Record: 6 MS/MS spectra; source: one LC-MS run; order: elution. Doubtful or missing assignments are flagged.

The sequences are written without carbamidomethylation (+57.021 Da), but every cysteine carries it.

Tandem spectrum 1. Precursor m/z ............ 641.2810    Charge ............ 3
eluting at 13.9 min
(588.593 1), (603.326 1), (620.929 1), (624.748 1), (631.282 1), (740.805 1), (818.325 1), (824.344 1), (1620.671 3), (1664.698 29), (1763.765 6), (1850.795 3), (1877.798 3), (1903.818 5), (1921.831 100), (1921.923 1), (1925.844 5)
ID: ASVPSGASTGEHEAWELR with a calcium ion in place of two protons (+37.947 Da); the site is not settled
Reliability: low
Marked peaks: {"y16 3+": 588.593, "y4": 603.326, "b13 2+": 624.748, "y13 2+": 740.805, "y15-NH3 2+": 824.344, "y15": 1664.698, "y16": 1763.765, "y17": 1850.795, "precursor": 1921.831}

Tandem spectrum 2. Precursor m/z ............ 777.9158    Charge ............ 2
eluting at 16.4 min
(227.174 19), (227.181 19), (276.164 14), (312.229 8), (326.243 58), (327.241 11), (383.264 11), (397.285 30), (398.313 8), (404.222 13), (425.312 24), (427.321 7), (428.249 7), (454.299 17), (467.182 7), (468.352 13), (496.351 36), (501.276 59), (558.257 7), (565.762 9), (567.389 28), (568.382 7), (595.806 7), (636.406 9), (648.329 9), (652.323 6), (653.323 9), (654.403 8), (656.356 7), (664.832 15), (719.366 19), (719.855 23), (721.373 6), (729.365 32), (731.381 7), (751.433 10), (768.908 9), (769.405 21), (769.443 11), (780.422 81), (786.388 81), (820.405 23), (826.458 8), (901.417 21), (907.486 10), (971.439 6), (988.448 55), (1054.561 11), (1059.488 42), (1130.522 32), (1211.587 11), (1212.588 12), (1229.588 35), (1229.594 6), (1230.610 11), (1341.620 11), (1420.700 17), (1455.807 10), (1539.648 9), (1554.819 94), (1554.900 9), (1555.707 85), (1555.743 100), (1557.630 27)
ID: ILVVAASDGPMPQTR
Reliability: high
Molecular formula: C67H115N19O21S; Matched intensity: 55%; Cleavage: one end was not made by the enzyme; Stretches of unproven order: P10-M11, T14-R15
Marked peaks: {"b2": 227.174, "y2": 276.164, "LVV internal": 312.229, "b3": 326.243, "LVVA internal": 383.264, "y3": 404.222, "b4": 425.312, "a5": 468.352, "b5": 496.351, "y4": 501.276, "y11 2+": 565.762, "b6": 567.389, "b7-H2O": 636.406, "y13 2+": 664.832, "y14 2+": 721.373, "y6": 729.365, "b8-H2O": 751.433, "precursor-H2O 2+": 768.908, "precursor-NH3 2+": 769.405, "b8": 769.443, "y7": 786.388, "b9": 826.458, "y8": 901.417, "y9": 988.448, "b11": 1054.561, "y10": 1059.488, "y11": 1130.522, "y12-H2O": 1211.587, "y12-H2O isotope": 1212.588, "y12": 1229.594, "precursor": 1554.819}

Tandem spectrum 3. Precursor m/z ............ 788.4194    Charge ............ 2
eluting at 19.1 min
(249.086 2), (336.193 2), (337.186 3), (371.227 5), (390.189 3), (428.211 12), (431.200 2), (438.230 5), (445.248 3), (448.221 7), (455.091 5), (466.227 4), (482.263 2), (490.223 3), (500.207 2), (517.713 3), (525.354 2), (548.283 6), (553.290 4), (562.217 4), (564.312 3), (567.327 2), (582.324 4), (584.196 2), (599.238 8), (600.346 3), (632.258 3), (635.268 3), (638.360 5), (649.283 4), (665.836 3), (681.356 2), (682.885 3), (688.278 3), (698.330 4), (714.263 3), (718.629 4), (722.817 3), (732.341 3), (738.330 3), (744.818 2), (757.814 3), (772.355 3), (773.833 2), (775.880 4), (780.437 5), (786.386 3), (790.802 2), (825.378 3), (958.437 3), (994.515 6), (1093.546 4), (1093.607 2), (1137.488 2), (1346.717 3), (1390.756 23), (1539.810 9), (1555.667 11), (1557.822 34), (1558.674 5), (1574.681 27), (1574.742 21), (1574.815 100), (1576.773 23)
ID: QGPVTVDVAASYLQK
Reliability: medium
Marked peaks: {"y3-NH3": 371.227, "b5-NH3": 466.227, "b6-H2O": 564.312, "b6": 582.324, "y5": 638.360, "y7": 780.437, "y9": 994.515, "y10": 1093.607, "y13": 1390.756}

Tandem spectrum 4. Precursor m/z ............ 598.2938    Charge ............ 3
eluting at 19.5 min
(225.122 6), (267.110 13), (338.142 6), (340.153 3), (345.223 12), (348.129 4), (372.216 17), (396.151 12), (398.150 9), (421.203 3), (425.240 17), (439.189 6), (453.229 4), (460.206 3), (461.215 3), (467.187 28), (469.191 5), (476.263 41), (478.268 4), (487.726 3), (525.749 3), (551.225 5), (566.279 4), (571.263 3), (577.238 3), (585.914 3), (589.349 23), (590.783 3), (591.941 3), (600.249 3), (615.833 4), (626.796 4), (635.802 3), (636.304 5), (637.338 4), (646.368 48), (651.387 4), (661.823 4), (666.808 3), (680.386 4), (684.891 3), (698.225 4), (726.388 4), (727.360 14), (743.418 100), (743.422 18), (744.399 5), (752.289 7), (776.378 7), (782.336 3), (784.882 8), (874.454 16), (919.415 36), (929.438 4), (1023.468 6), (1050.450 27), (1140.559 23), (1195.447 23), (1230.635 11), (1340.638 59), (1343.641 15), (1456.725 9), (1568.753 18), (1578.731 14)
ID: (pyro)-ELDIAEHEMPGLMAVR
Reliability: medium
Marked peaks: {"b2": 225.122, "AEH internal": 338.142, "b3": 340.153, "y3": 345.223, "y7 2+": 372.216, "EHE internal": 396.151, "HEM internal": 398.150, "a4": 425.240, "b4": 453.229, "b8 2+": 460.206, "AEHE internal": 467.187, "y4": 476.263, "y5": 589.349, "y11-NH3 2+": 626.796, "y6": 646.368, "y12-H2O 2+": 661.823, "y7-NH3": 726.388, "y13 2+": 727.360, "y7": 743.422, "y14-NH3 2+": 776.378, "y14 2+": 784.882, "y8": 874.454, "b8": 919.415, "b9": 1050.450, "y10": 1140.559, "y12": 1340.638, "y14": 1568.753}

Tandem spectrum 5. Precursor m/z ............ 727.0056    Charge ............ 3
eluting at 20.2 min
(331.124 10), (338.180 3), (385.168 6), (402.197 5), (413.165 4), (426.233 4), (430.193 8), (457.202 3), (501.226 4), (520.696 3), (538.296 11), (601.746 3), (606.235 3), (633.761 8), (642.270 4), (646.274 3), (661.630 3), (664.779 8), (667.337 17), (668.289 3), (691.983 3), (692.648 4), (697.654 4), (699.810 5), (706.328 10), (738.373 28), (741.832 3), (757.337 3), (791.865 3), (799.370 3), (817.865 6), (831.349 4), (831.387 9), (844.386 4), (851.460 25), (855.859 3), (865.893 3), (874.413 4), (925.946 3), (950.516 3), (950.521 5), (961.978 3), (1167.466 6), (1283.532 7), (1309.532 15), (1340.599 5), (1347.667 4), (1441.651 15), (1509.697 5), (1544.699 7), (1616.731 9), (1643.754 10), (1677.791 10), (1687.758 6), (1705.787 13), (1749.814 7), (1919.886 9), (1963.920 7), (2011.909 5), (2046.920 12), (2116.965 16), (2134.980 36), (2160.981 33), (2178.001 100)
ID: TNDVAGDGTTTATVLAESIYR plus an aluminium ion in place of three protons (+23.958 Da), site not determined
Reliability: fairly high
Marked peaks: {"b3": 331.124, "y2": 338.180, "a4": 402.197, "b4-NH3": 413.165, "y7 2+": 426.233, "b4": 430.193, "b5": 501.226, "y4": 538.296, "y5": 667.337, "y6": 738.373, "y16-NH3 2+": 831.387, "y7": 851.460, "y8": 950.521, "b15": 1441.651, "y17": 1749.814, "y19": 1963.920}

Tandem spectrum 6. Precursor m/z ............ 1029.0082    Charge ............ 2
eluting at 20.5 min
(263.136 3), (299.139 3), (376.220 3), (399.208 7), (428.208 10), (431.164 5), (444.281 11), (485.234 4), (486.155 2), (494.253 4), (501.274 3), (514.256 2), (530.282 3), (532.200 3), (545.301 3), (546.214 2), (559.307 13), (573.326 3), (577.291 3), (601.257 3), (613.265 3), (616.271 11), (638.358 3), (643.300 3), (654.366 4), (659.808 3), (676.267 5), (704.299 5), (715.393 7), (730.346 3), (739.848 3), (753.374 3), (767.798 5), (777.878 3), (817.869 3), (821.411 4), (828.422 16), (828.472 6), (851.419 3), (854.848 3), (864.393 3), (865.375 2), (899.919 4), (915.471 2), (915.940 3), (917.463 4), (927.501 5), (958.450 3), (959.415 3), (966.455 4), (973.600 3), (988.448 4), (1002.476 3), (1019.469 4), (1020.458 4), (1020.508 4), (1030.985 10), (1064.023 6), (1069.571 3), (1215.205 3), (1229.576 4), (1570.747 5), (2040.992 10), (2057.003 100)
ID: no confident match

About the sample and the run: The biological source of the sample is Akkermansia muciniphila ATCC BAA-835. The sample: strain: ATCC BAA-835; treatment: monoculture; medium: BHI base medium; material: cell pellet; time: 24 h. The digest was prepared with trypsin. Instrument = timsTOF Pro.